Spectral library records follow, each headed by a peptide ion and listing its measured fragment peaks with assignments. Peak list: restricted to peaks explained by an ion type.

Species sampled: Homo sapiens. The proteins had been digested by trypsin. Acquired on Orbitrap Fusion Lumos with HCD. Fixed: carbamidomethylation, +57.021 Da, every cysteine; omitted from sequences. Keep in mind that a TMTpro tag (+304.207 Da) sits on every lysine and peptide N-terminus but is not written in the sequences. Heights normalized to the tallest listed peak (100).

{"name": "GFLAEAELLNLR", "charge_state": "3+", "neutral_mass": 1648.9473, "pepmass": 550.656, "m_z": [175.119, 385.221, 402.246, 481.308, 509.305, 515.330, 622.389, 628.414, 693.427, 739.445, 757.456, 822.468, 828.494, 957.536, 1028.574], "rel": [17, 11, 27, 9, 66, 48, 100, 39, 59, 12, 46, 29, 53, 17, 19], "ann": ["y(1)", "y(3)-NH3", "y(3)", "a(2)", "b(2)", "y(4)", "b(3)", "y(5)", "b(4)", "y(6)-H2O", "y(6)", "b(5)", "y(7)", "y(8)", "y(9)"]}
Estimated probability: 0.99

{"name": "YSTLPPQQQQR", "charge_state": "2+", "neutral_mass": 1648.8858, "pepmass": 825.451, "m_z": [431.239, 440.283, 468.277, 555.310, 628.364, 638.347, 656.359, 707.348, 741.448, 751.430, 769.442, 816.938, 864.432, 881.459, 994.544, 1095.592, 1182.621], "rel": [6, 6, 20, 11, 7, 10, 31, 7, 11, 14, 48, 10, 28, 100, 14, 15, 40], "ann": ["y(3)", "a(1)", "b(1)", "b(2)", "a(3)", "b(3)-H2O", "b(3)", "internal-PPQQQQ", "a(4)", "b(4)-H2O", "b(4)", "precursor-NH3 2+", "y(7)-NH3", "y(7)", "y(8)", "y(9)", "y(10)"]}
Estimated probability: 0.99

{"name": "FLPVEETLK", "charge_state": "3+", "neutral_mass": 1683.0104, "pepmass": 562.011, "m_z": [120.081, 169.134, 187.144, 197.128, 213.087, 215.139, 231.098, 241.082, 259.093, 282.706, 305.215, 326.171, 424.288, 434.294, 451.320, 452.283, 455.214, 537.372, 564.404, 565.367, 662.420, 665.452, 733.493, 761.488, 776.484, 794.494, 862.535, 890.530, 905.526, 923.536, 1019.572, 1102.609], "rel": [1, 6, 6, 5, 4, 1, 3, 6, 7, 2, 6, 10, 4, 1, 89, 27, 2, 4, 30, 100, 3, 15, 6, 32, 4, 5, 1, 15, 3, 4, 4, 5], "ann": ["imm(F)", "internal-PV-CO", "internal-TL-CO", "internal-PV", "internal-ET-H2O", "internal-TL", "internal-ET", "internal-EE-H2O", "internal-EE", "y(2) 2+", "tag ion", "internal-PVE", "a(1)", "y(1)-NH3", "y(1)", "b(1)", "internal-PVEE", "a(2)", "y(2)", "b(2)", "b(3)", "y(3)", "a(4)", "b(4)", "y(4)-H2O", "y(4)", "a(5)", "b(5)", "y(5)-H2O", "y(5)", "b(6)", "b(7)-H2O"]}
Estimated probability: 0.99

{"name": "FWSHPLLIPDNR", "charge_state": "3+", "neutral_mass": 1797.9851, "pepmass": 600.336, "m_z": [110.071, 120.081, 159.092, 175.119, 183.149, 197.103, 211.144, 213.087, 225.098, 235.119, 272.135, 289.162, 305.214, 324.228, 387.163, 404.190, 422.726, 424.289, 431.730, 437.312, 452.283, 469.277, 471.251, 480.257, 484.215, 501.242, 527.793, 528.802, 536.799, 593.341, 597.297, 610.368, 614.325, 638.363, 649.883, 697.400, 707.384, 725.394, 727.410, 834.458, 840.494, 844.444, 862.453, 919.538, 920.516, 937.546, 1074.607, 1161.634, 1347.716], "rel": [81, 17, 7, 11, 36, 4, 30, 6, 3, 6, 13, 94, 11, 31, 3, 2, 11, 5, 36, 5, 28, 8, 3, 9, 22, 52, 3, 4, 35, 17, 3, 7, 32, 33, 3, 10, 25, 77, 56, 16, 34, 6, 23, 2, 3, 100, 5, 4, 3], "ann": ["imm(H)", "imm(F)", "imm(W)", "y(1)", "internal-PL-CO", "internal-SH-CO", "internal-PL", "internal-PD", "internal-SH", "internal-HP", "y(2)-NH3", "y(2)", "tag ion", "internal-PLL", "y(3)-NH3", "y(3)", "b(4)-H2O 2+", "a(1)", "b(4) 2+", "internal-PLLI", "b(1)", "y(8) 2+", "b(5)-H2O 2+", "b(5) 2+", "y(4)-NH3", "y(4)", "b(6)-H2O 2+", "y(9)-H2O 2+", "b(6) 2+", "b(7) 2+", "y(5)-NH3", "a(2)", "y(5)", "b(2)", "b(8) 2+", "a(3)", "b(3)-H2O", "b(3)", "y(6)", "a(4)", "y(7)", "b(4)-H2O", "b(4)", "y(8)-H2O", "y(8)-NH3", "y(8)", "y(9)", "y(10)", "y(11)"]}
Estimated probability: 0.99

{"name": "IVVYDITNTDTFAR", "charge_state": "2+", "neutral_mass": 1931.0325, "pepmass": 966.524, "m_z": [158.093, 175.119, 229.129, 279.098, 305.215, 390.304, 393.224, 418.299, 476.262, 494.272, 517.368, 609.299, 616.436, 710.346, 779.500, 824.392, 894.527, 925.438, 957.520, 1007.612, 1038.522, 1108.659, 1153.549, 1316.613, 1415.681, 1438.777, 1514.750], "rel": [5, 23, 8, 4, 35, 50, 7, 91, 4, 97, 58, 6, 44, 7, 15, 7, 51, 12, 12, 17, 100, 10, 28, 56, 51, 10, 100], "ann": ["y(1)-NH3", "y(1)", "y(2)-NH3", "internal-YD", "tag ion", "a(1)", "y(3)", "b(1)", "y(4)-H2O", "y(4)", "b(2)", "y(5)", "b(3)", "y(6)", "b(4)", "y(7)", "b(5)", "y(8)", "precursor-H2O 2+", "b(6)", "y(9)", "b(7)", "y(10)", "y(11)", "y(12)", "b(10)", "y(13)"]}
Estimated probability: 0.99